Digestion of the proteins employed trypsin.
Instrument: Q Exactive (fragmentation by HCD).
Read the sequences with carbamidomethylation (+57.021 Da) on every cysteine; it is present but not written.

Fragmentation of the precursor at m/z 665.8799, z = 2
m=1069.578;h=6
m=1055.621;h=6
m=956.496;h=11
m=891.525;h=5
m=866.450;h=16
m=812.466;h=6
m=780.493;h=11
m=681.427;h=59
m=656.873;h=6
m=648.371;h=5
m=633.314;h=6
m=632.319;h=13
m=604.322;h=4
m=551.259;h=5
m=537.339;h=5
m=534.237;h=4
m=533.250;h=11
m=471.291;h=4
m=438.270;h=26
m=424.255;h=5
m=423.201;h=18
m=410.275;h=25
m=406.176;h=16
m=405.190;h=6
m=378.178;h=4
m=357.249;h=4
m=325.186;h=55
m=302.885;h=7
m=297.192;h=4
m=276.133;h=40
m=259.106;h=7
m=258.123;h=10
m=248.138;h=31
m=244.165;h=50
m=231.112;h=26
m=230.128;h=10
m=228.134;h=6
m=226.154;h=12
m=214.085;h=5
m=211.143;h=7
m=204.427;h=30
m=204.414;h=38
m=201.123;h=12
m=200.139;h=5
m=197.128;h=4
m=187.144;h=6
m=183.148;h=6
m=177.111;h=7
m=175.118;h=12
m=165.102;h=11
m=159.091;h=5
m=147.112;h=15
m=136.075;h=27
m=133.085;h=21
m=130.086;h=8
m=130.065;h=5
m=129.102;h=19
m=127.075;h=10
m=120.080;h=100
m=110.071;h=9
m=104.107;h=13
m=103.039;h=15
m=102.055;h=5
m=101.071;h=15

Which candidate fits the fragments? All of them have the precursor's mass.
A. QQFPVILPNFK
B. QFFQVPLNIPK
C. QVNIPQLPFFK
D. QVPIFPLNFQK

B

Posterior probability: 99%
Peak identities: a1 = 101.071 | imm F = 120.080 | y1-H2O = 129.102 | y1-NH3 = 130.086 | y1 = 147.112 | int PL-CO = 183.148 | int VP = 197.128 | int QV-CO = 200.139 | int PL = 211.143 | y2-H2O = 226.154 | int QV = 228.134 | y2 = 244.165 | a2 = 248.138 | b2-H2O = 258.123 | b2-NH3 = 259.106 | b2 = 276.133 | int QVP = 325.186 | y3 = 357.249 | b3-H2O = 405.190 | b3-NH3 = 406.176 | b3 = 423.201 | int VPLN = 424.255 | int QVPL = 438.270 | y4 = 471.291 | b4-H2O = 533.250 | b4-NH3 = 534.237 | b4 = 551.259 | b5-H2O = 632.319 | precursor-H2O++ = 656.873 | y6 = 681.427 | y7 = 780.493 | y8-NH3 = 891.525 | b8-H2O = 956.496 | y9 = 1055.621 | b9-H2O = 1069.578